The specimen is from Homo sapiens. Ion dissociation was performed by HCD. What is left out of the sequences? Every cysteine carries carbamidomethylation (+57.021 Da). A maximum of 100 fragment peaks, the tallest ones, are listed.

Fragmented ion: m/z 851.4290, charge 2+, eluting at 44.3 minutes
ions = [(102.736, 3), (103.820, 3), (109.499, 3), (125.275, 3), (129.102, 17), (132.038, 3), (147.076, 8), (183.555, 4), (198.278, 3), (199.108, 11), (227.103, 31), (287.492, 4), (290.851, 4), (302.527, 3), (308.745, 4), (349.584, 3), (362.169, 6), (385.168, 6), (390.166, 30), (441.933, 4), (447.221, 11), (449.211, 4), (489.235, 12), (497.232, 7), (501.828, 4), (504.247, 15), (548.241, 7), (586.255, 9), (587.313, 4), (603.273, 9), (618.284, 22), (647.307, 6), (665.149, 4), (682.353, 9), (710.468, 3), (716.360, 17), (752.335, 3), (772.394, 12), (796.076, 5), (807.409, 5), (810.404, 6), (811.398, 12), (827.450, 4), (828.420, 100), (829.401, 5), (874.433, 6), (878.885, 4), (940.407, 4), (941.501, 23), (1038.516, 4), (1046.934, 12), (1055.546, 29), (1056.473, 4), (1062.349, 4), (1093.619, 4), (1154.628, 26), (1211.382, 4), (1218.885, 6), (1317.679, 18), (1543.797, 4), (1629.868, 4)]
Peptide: ASPEYVNLPINGN(+0.98)GKQ
How sure: 98%
Molecular formula: C74H116N20O26
Precursor mass error: +3.8 ppm
Cleavages seen: 10 of 15
Residues whose order the peaks leave open: A1-S2, P3-E4, P9-I10, N13-K15
Interpreted peaks: 147.076 = y1; 447.221 = y4; 504.247 = y5; 618.284 = y6; 828.420 = y8; 941.501 = y9; 1055.546 = y10; 1154.628 = y11; 1317.679 = y12; 1543.797 = y14; 772.394 = y14^2; 385.168 = b4; 548.241 = b5; 647.307 = b6; 874.433 = b8; 811.398 = y8-NH3; 1038.516 = y10-NH3; 807.409 = y15-NH3^2; 199.108 = internal PE-CO; 227.103 = internal PE; 390.166 = internal PEY; 489.235 = internal PEYV; 716.360 = internal PEYVNL